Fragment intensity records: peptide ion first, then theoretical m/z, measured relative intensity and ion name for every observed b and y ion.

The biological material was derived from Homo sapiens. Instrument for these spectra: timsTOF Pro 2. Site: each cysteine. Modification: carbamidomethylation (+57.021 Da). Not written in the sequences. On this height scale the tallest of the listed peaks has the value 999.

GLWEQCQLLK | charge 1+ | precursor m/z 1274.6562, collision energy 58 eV
• 501.340 — 690 y4+
• 614.293 — 422 b5+
• 661.370 — 587 y5+
• 774.324 — 330 b6+
• 789.429 — 505 y6+
• 902.383 — 206 b7+
• 1015.467 — 474 b8+
• 1104.551 — 525 y8+
• 1128.551 — 999 b9+

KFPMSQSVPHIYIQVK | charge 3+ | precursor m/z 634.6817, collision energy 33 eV
• 246.181 — 486 y2+
• 276.171 — 749 b2+
• 296.152 — 153 b5++
• 374.240 — 389 y3+
• 450.769 — 500 y7++
• 487.324 — 999 y4+
• 499.295 — 361 y8++
• 570.287 — 611 b10++
• 592.345 — 624 y10++
• 650.387 — 749 y5+
• 699.891 — 333 y12++
• 708.361 — 139 b12++
• 763.471 — 874 y6+
• 764.903 — 347 b13++
• 765.411 — 708 y13++
• 806.387 — 166 b7+
• 887.471 — 833 y15++
• 997.583 — 541 y8+
• 1139.567 — 444 b10+
• 1183.683 — 416 y10+
• 1252.651 — 291 b11+
• 1311.742 — 486 y11+
• 1398.774 — 305 y12+

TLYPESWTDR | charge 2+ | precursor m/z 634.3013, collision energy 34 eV
• 215.139 — 318 b2+
• 378.202 — 249 b3+
• 391.194 — 154 y3+
• 577.273 — 333 y4+
• 604.298 — 99 b5+
• 664.305 — 736 y5+
• 793.348 — 999 y6+
• 890.400 — 696 y7+
• 1053.464 — 249 y8+

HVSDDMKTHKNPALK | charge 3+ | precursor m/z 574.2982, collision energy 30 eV
• 260.197 — 777 y2+
• 331.234 — 444 y3+
• 404.245 — 999 y7++
• 428.287 — 545 y4+
• 439.194 — 232 b4+
• 454.769 — 101 y8++
• 542.330 — 525 y5+
• 554.221 — 666 b5+
• 584.337 — 585 y10++
• 590.282 — 474 b10++
• 641.850 — 373 y11++
• 670.425 — 373 y6+
• 685.261 — 131 b6+
• 731.349 — 767 b13++
• 742.880 — 818 y13++
• 792.414 — 242 y14++
• 807.484 — 222 y7+
• 914.404 — 262 b8+
• 1036.626 — 545 y9+

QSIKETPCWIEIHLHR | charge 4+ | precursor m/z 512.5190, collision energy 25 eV
• 312.178 — 699 y2+
• 329.182 — 999 b3+
• 338.206 — 887 y5++
• 402.727 — 512 y6++
• 425.262 — 125 y3+
• 459.269 — 512 y7++
• 552.309 — 587 y8++
• 562.321 — 737 y4+
• 632.324 — 674 y9++
• 675.405 — 674 y5+
• 680.851 — 824 y10++
• 687.367 — 375 b6+
• 804.448 — 125 y6+
• 1103.611 — 312 y8+
• 1130.530 — 287 b9+
• 1263.641 — 275 y9+

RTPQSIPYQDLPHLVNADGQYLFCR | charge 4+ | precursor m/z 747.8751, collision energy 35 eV
• 258.156 — 320 b2+
• 285.653 — 260 b5++
• 298.155 — 226 y4++
• 390.722 — 201 b7++
• 482.218 — 278 y3+
• 483.267 — 269 b4+
• 570.299 — 999 b5+
• 593.796 — 230 b10++
• 595.302 — 580 y4+
• 650.338 — 196 b11++
• 683.383 — 931 b6+
• 698.865 — 94 b12++
• 758.365 — 982 y5+
• 823.936 — 235 b14++
• 845.412 — 175 y14++
• 873.470 — 226 b15++
• 886.424 — 47 y6+
• 901.954 — 179 y15++
• 930.492 — 141 b16++
• 943.445 — 94 y7+
• 943.500 — 235 b8+
• 959.467 — 120 y16++
• 966.010 — 346 b17++
• 1023.497 — 43 y17++
• 1023.524 — 295 b18++
• 1052.035 — 188 b19++
• 1105.028 — 145 y18++
• 1116.064 — 85 b20++
• 1129.510 — 269 y9+
• 1153.555 — 107 y19++
• 1186.585 — 179 b10+
• 1243.552 — 51 y10+
• 1299.669 — 43 b11+
• 1342.621 — 102 y11+
• 1455.705 — 90 y12+
• 1533.781 — 107 b13+
• 1592.764 — 47 y13+
• 1689.817 — 137 y14+

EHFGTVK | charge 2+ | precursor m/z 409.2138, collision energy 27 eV
• 267.109 — 457 b2+
• 347.229 — 698 y3+
• 404.250 — 927 y4+
• 414.177 — 698 b3+
• 471.199 — 433 b4+
• 551.319 — 999 y5+
• 572.246 — 313 b5+
• 688.378 — 819 y6+

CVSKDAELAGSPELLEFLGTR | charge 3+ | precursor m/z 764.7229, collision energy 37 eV
• 333.188 — 538 y3+
• 347.138 — 604 b3+
• 446.272 — 494 y4+
• 452.216 — 560 b8++
• 487.734 — 999 b9++
• 516.245 — 944 b10++
• 559.761 — 296 b11++
• 587.827 — 384 y10++
• 593.341 — 450 y5+
• 722.383 — 758 y6+
• 729.351 — 143 b14++
• 790.340 — 252 b7+
• 835.467 — 220 y7+
• 903.424 — 582 b8+
• 948.551 — 329 y8+
• 974.461 — 241 b9+
• 1031.483 — 461 b10+
• 1077.594 — 351 y9+
• 1118.515 — 263 b11+
• 1174.647 — 758 y10+
• 1318.700 — 132 y12+
• 1344.610 — 132 b13+

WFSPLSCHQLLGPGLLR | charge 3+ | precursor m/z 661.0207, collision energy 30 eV
• 334.155 — 313 b2+
• 419.779 — 666 y8++
• 421.187 — 333 b3+
• 458.309 — 225 y4+
• 552.338 — 401 y10++
• 555.361 — 255 y5+
• 612.383 — 999 y6+
• 632.353 — 725 y11++
• 675.869 — 118 y12++
• 713.850 — 206 b12++
• 725.467 — 578 y7+
• 780.938 — 833 y14++
• 824.454 — 539 y15++
• 838.551 — 313 y8+
• 897.988 — 598 y16++
• 966.609 — 490 y9+
• 1103.668 — 206 y10+
• 1263.699 — 382 y11+

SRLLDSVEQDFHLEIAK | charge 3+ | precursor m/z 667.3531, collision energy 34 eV
• 331.234 — 314 y3+
• 336.687 — 357 b6++
• 355.713 — 438 y6++
• 357.224 — 496 b3+
• 429.248 — 591 y7++
• 460.277 — 693 y4+
• 470.309 — 262 b4+
• 486.761 — 153 y8++
• 514.772 — 153 b9++
• 572.286 — 190 b10++
• 573.361 — 343 y5+
• 585.336 — 999 b5+
• 672.367 — 569 b6+
• 708.362 — 649 y12++
• 710.420 — 153 y6+
• 714.349 — 460 b12++
• 765.875 — 87 y13++
• 770.891 — 314 b13++
• 771.436 — 343 b7+
• 835.413 — 663 b14++
• 857.488 — 73 y7+
• 878.959 — 467 y15++
• 891.955 — 233 b15++
• 900.479 — 460 b8+
• 972.515 — 73 y8+
• 1028.537 — 80 b9+
• 1100.573 — 80 y9+
• 1143.564 — 350 b10+
• 1229.616 — 73 y10+
• 1290.632 — 423 b11+
• 1427.691 — 335 b12+

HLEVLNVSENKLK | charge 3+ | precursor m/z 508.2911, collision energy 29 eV
• 251.150 — 373 b2+
• 260.197 — 507 y2+
• 388.292 — 462 y3+
• 479.261 — 954 b4+
• 502.335 — 432 y4+
• 592.345 — 328 b5+
• 631.377 — 194 y5+
• 706.388 — 492 b6+
• 718.409 — 149 y6+
• 817.478 — 999 y7+

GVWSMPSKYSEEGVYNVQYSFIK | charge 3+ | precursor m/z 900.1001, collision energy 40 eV
• 343.176 — 596 b3+
• 407.265 — 541 y3+
• 430.208 — 504 b4+
• 494.297 — 999 y4+
• 499.769 — 312 y8++
• 561.249 — 788 b5+
• 562.266 — 229 b10++
• 581.301 — 330 y9++
• 657.361 — 614 y5+
• 691.308 — 431 b12++
• 719.819 — 202 b13++
• 745.334 — 568 b7+
• 785.419 — 440 y6+
• 850.885 — 412 b15++
• 884.488 — 266 y7+
• 907.906 — 348 b16++
• 957.441 — 101 b17++
• 977.483 — 119 y16++
• 998.531 — 596 y8+
• 1036.492 — 101 b9+
• 1069.526 — 330 y18++
• 1135.046 — 522 y19++
• 1161.594 — 110 y9+
• 1178.562 — 110 y20++
• 1252.567 — 348 b11+
• 1260.662 — 211 y10+
• 1317.684 — 229 y11+
• 1381.609 — 238 b12+
• 1438.631 — 92 b13+
• 1446.726 — 119 y12+
• 1537.699 — 101 b14+

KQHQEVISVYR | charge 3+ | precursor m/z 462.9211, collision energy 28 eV
• 257.161 — 106 b2+
• 261.643 — 141 b4++
• 326.164 — 198 b5++
• 338.182 — 343 y2+
• 375.698 — 251 b6++
• 394.220 — 339 b3+
• 437.251 — 330 y3+
• 497.272 — 242 y8++
• 522.278 — 233 b4+
• 524.283 — 664 y4+
• 525.291 — 444 b9++
• 637.367 — 999 y5+
• 651.321 — 189 b5+
• 736.435 — 211 y6+
• 750.389 — 304 b6+
• 863.473 — 246 b7+
• 865.478 — 269 y7+
• 993.536 — 44 y8+

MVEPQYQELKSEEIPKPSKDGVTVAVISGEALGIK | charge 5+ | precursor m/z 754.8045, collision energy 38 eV
• 231.116 — 140 b2+
• 317.218 — 999 y3+
• 360.159 — 243 b3+
• 430.302 — 54 y4+
• 501.340 — 286 y5+
• 623.810 — 205 b10++
• 630.382 — 508 y6+
• 687.404 — 497 y7+
• 774.436 — 351 y8+
• 887.520 — 286 y9+
• 921.023 — 432 y19++
• 986.588 — 286 y10+
• 1057.625 — 59 y11+
• 1156.694 — 54 y12+
• 1207.599 — 135 b21++
• 1257.741 — 211 y13+
• 1262.697 — 59 y25++
• 1307.657 — 65 b23++
• 1570.813 — 108 b29++
• 1656.953 — 313 y17+